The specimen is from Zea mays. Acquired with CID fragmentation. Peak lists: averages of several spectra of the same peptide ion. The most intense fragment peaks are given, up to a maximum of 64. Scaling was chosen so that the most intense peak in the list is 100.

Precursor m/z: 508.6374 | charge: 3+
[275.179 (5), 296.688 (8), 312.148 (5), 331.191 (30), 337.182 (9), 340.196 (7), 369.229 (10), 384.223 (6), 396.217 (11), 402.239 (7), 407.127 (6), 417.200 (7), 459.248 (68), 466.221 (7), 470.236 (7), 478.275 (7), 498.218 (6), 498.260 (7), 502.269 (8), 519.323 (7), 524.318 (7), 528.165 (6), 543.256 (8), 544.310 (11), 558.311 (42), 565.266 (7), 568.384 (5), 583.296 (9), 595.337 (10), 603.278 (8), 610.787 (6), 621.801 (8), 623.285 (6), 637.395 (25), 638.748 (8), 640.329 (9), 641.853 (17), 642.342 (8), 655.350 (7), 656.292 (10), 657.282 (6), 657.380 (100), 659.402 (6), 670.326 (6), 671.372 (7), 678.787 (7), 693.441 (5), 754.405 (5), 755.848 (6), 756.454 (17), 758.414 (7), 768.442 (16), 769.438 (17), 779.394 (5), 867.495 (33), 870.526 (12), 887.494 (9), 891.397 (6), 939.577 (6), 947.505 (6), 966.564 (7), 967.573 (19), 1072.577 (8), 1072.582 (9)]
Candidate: LKPLGQMVVVGAPSK
Confidence: 0.99
Chemical formula: C69H122N18O18S
Theoretical neutral mass: 1522.8905 Da
Bond coverage: 9 of 14
Ion assignments: 331.191 y3+ | 402.239 y4+ | 459.248 y5+ | 558.311 y6+ | 657.380 y7+ | 756.454 y8+ | 887.494 y9+ | 1072.582 y11+ | 641.853 y13++ | 637.395 b6+ | 768.442 b7+ | 867.495 b8+ | 966.564 b9+ | 384.223 y4-H2O+ | 524.318 b10-H2O++ | 396.217 internal-PLGQ